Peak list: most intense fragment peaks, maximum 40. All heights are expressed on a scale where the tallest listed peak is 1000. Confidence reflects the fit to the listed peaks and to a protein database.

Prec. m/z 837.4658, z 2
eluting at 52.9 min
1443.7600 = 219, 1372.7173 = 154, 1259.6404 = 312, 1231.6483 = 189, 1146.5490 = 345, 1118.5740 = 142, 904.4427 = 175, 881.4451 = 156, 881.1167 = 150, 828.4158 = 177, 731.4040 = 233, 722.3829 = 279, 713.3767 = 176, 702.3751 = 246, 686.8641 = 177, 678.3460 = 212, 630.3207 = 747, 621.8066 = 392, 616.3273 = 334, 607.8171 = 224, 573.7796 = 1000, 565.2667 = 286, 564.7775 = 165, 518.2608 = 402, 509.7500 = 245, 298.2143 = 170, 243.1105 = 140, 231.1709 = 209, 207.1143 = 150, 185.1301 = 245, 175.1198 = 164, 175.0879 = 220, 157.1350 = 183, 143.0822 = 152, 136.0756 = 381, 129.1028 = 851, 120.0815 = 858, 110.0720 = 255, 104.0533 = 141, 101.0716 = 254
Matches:
  QRFNGVW(+15.99)NQLLALV - 90%
Modifications: oxidation on W7
Chemical formula: C77H120N22O20
Mass error: +7.2 ppm
Matched intensity: 64%
Backbone bonds with an ion: 7 of 13
Protein: Iron-sulfur cluster-binding/ATPase domain protein (DVU_2103, Q72A94)
Species: Nitratidesulfovibrio vulgaris
Observed mass: 1672.917 Da
Order taken from the database: Q1-V6, L13-V14
Explained peaks: 231.17 [y(2)+]; 702.38 [b(6)+]; 904.44 [b(7)+]; 509.75 [b(8)++]; 1146.55 [b(9)+]; 573.78 [b(9)++]; 1259.64 [b(10)+]; 630.32 [b(10)++]; 1372.72 [b(11)+]; 686.86 [b(11)++]; 1443.76 [b(12)+]; 722.38 [b(12)++]; 564.78 [b(9)-H2O++]; 565.27 [b(9)-NH3++]; 621.81 [b(10)-NH3++]; 678.35 [b(11)-NH3++]; 713.38 [b(12)-H2O++]; 101.07 [a(1)+]; 1231.65 [a(10)+]; 157.14 [internal LA-CO]; 185.13 [internal LA]; 243.11 [internal NQ]; 298.21 [internal LLA]; 120.08 [immonium F]

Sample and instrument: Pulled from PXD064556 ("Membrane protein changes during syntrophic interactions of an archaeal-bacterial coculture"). Species listed for the study: Nitratidesulfovibrio vulgaris str. Hildenborough and Methanococcus maripaludis S2. The digestion used trypsin. Acquisition details: instrument Orbitrap Exploris 480, fragmentation HCD.